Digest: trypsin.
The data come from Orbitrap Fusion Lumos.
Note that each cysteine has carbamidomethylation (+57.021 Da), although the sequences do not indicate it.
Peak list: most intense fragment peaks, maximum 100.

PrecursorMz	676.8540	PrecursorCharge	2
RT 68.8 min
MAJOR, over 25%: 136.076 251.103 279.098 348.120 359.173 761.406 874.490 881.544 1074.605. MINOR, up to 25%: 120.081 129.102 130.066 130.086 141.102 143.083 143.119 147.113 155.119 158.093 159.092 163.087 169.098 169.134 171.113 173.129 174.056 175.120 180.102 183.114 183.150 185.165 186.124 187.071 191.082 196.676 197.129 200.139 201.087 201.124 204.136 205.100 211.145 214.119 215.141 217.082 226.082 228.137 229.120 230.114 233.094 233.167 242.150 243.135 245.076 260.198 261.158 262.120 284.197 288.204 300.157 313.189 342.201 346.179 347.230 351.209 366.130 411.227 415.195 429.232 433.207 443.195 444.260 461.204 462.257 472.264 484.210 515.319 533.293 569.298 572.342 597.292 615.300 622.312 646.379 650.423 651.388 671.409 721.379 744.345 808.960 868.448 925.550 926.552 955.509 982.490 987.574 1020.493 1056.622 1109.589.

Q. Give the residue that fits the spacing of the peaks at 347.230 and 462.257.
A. The interval measures 115.027 and matches aspartate (D), residue mass 115.027.

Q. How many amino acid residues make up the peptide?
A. The peptide is 12 residues long.

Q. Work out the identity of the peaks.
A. 147.113: y(1) +K | 260.198: y(2) +I | 347.230: y(3) +S | 462.257: y(4) +D | 533.293: y(5) +A | 646.379: y(6) +L | 761.406: y(7) +D | 874.490: y(8) +L | 987.574: y(9) +I | 1074.605: y(10) +S | 279.098: b(2) +DY | 366.130: b(3) +S | 129.102: y(1)-H2O | 130.086: y(1)-NH3 | 429.232: y(8)-NH3²⁺ | 348.120: b(3)-H2O | 461.204: b(4)-H2O | 251.103: a(2) | 173.129: SI-CO internal | 183.114: SI-H2O internal | 187.071: AD internal | 201.124: SI internal | 229.120: LD internal | 300.157: DLA internal | 342.201: ILD internal | 136.076: immonium Y

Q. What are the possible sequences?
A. DYSILDLADSIK (firm, 99%)

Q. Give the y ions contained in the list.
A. y1, y2, y3, y4, y5, y6, y7, y8, y9 and y10.

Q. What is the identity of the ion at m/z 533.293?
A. Ion: y(5). m/z: 533.293. Corresponds to the last 5 residues (ADSIK), charge 1+.

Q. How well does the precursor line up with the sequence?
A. Since the calculated m/z is 676.8508, the error works out to +4.7 ppm.